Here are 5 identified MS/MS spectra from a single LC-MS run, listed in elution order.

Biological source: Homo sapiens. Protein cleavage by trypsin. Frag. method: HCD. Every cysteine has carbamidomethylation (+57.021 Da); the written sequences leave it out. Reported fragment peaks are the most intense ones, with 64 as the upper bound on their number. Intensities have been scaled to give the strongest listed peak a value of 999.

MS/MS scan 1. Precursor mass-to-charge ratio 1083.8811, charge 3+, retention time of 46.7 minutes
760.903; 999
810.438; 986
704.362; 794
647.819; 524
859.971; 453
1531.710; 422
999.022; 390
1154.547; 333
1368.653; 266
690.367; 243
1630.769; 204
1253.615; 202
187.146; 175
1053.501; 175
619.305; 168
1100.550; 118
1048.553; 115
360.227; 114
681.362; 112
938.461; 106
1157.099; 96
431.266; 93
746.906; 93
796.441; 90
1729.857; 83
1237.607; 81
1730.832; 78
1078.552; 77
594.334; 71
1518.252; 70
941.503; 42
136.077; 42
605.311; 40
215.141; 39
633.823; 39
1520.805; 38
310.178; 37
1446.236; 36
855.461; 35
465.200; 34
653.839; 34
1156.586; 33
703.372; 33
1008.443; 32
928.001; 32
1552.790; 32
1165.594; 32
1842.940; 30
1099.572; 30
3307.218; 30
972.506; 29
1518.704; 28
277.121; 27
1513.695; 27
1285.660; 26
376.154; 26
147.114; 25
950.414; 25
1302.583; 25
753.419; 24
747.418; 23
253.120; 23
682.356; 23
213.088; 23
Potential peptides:
* TITSSYYRGAHGIIVVYDVTDQESYANVK, probability 0.99
Calculated monoisotopic mass: 3248.5990 Da
Mass error: +6.9 ppm
Intensity explained: 83%
Ions assigned:
| m/z | ion |
|---|---|
| 147.114 | y1 |
| 360.227 | y3 |
| 431.266 | y4 |
| 594.334 | y5 |
| 681.362 | y6 |
| 938.461 | y8 |
| 1053.501 | y9 |
| 1154.547 | y10 |
| 1253.615 | y11 |
| 1368.653 | y12 |
| 1531.710 | y13 |
| 1630.769 | y14 |
| 1729.857 | y15 |
| 1842.940 | y16 |
| 1518.252 | y27 2+ |
| 215.141 | b2 |
| 1100.550 | b10 |
| 1237.607 | b11 |
| 619.305 | b11 2+ |
| 647.819 | b12 2+ |
| 704.362 | b13 2+ |
| 1520.805 | b14 |
| 760.903 | b14 2+ |
| 810.438 | b15 2+ |
| 859.971 | b16 2+ |
| 941.503 | b17 2+ |
| 999.022 | b18 2+ |
| 1048.553 | b19 2+ |
| 1156.586 | b21 2+ |
| 1513.695 | y13-H2O |
| 187.146 | a2 |
| 136.077 | immonium Y |

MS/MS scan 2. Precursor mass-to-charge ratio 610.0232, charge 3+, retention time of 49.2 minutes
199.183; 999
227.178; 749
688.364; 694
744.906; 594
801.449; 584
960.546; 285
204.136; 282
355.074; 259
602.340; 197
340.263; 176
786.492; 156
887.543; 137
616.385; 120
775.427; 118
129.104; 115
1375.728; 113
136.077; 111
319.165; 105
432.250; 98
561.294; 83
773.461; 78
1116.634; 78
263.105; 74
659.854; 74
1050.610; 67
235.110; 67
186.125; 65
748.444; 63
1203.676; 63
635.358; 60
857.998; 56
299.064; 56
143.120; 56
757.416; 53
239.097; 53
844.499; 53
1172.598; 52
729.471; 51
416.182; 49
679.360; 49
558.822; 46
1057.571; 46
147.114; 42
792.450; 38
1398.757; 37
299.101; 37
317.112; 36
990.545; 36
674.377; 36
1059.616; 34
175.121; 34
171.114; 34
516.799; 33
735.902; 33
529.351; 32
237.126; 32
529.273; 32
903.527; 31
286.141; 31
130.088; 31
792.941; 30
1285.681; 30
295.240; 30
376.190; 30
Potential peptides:
* LLLIGDSGVGKTCLIIR, probability 0.90
Calculated monoisotopic mass: 1827.0652 Da
Mass error: -9.5 ppm
Intensity explained: 64%
Ions assigned:
| m/z | ion |
|---|---|
| 175.121 | y1 |
| 775.427 | y6 |
| 903.527 | y7 |
| 960.546 | y8 |
| 1059.616 | y9 |
| 1116.634 | y10 |
| 558.822 | y10 2+ |
| 1203.676 | y11 |
| 602.340 | y11 2+ |
| 659.854 | y12 2+ |
| 1375.728 | y13 |
| 688.364 | y13 2+ |
| 744.906 | y14 2+ |
| 801.449 | y15 2+ |
| 857.998 | y16 2+ |
| 227.178 | b2 |
| 340.263 | b3 |
| 757.416 | y6-H2O |
| 679.360 | y13-H2O 2+ |
| 735.902 | y14-H2O 2+ |
| 792.450 | y15-H2O 2+ |
| 792.941 | y15-NH3 2+ |
| 199.183 | a2 |

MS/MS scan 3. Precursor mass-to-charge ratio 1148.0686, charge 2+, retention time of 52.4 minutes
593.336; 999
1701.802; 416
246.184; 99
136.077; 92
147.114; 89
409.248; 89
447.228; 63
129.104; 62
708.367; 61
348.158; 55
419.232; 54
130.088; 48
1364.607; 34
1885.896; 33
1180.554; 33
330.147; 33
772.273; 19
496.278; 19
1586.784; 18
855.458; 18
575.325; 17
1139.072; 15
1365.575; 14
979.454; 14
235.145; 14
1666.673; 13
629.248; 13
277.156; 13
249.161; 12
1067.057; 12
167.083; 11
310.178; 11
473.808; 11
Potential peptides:
* [+42.0106]-SEGEIARCKQLICDPSYVK, probability 0.90
Calculated monoisotopic mass: 2294.1035 Da
Mass error: +8.3 ppm
Intensity explained: 70%
Ions assigned:
| m/z | ion |
|---|---|
| 147.114 | y1 |
| 246.184 | y2 |
| 409.248 | y3 |
| 496.278 | y4 |
| 593.336 | y5 |
| 708.367 | y6 |
| 129.104 | y1-H2O |
| 130.088 | y1-NH3 |
| 575.325 | y5-H2O |
| 1139.072 | prec-H2O 2+ |
| 330.147 | internal-PSY-H2O |
| 348.158 | internal-PSY |
| 447.228 | internal-PSYV |
| 136.077 | immonium Y |

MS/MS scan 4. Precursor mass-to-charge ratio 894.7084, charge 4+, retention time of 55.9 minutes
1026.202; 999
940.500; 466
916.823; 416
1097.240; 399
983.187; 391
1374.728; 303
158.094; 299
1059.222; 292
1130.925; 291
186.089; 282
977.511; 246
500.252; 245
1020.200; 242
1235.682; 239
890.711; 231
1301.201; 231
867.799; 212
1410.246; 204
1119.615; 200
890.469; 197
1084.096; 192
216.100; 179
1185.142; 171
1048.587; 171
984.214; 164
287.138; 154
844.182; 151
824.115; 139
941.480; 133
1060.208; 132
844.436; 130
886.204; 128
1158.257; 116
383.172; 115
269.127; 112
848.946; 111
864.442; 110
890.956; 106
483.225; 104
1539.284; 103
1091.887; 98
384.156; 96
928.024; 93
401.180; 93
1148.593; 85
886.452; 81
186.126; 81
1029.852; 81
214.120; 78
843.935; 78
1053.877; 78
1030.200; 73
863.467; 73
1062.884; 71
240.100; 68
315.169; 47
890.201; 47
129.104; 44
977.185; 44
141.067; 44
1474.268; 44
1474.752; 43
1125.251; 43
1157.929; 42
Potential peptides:
* NATNVEQAFMTMAAEIKKRMGPGAASGGERPNLK, probability 0.90
Calculated monoisotopic mass: 3574.7807 Da
Mass error: +6.7 ppm
Intensity explained: 71%
Ions assigned:
| m/z | ion |
|---|---|
| 863.467 | y17 2+ |
| 1048.587 | y20 2+ |
| 1084.096 | y21 2+ |
| 1119.615 | y22 2+ |
| 1185.142 | y23 2+ |
| 1235.682 | y24 2+ |
| 824.115 | y24 3+ |
| 1301.201 | y25 2+ |
| 867.799 | y25 3+ |
| 1374.728 | y26 2+ |
| 916.823 | y26 3+ |
| 1410.246 | y27 2+ |
| 940.500 | y27 3+ |
| 1474.268 | y28 2+ |
| 983.187 | y28 3+ |
| 1026.202 | y29 3+ |
| 1059.222 | y30 3+ |
| 1097.240 | y31 3+ |
| 1130.925 | y32 3+ |
| 186.089 | b2 |
| 287.138 | b3 |
| 401.180 | b4 |
| 500.252 | b5 |
| 129.104 | y1-H2O |
| 269.127 | b3-H2O |
| 383.172 | b4-H2O |
| 384.156 | b4-NH3 |
| 483.225 | b5-NH3 |
| 158.094 | a2 |
| 890.201 | prec-H2O 4+ |
| 890.469 | prec-NH3 4+ |
| 186.126 | internal-NV-CO |
| 214.120 | internal-NV |
| 216.100 | internal-TN |
| 315.169 | internal-TNV |

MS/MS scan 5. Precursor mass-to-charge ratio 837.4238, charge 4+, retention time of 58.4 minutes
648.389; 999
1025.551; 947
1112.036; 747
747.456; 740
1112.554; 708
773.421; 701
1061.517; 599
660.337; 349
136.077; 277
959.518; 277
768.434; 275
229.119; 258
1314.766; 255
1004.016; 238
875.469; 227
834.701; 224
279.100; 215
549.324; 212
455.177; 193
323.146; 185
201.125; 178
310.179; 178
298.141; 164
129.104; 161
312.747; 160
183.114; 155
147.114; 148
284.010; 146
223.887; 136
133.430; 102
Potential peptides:
* GAHGIIVVYDVTDQESYANVKQWLQEIDR, probability 0.90
Calculated monoisotopic mass: 3345.6630 Da
Mass error: +0.9 ppm
Intensity explained: 72%
Ions assigned:
| m/z | ion |
|---|---|
| 660.337 | y5 |
| 773.421 | y6 |
| 959.518 | y7 |
| 875.469 | y14 2+ |
| 1004.016 | y16 2+ |
| 1061.517 | y17 2+ |
| 1112.036 | y18 2+ |
| 323.146 | b4 |
| 549.324 | b6 |
| 648.389 | b7 |
| 747.456 | b8 |
| 1025.551 | b10 |
| 183.114 | internal-VT-H2O |
| 201.125 | internal-VT |
| 229.119 | internal-ID |
| 279.100 | internal-YD |
| 136.077 | immonium Y |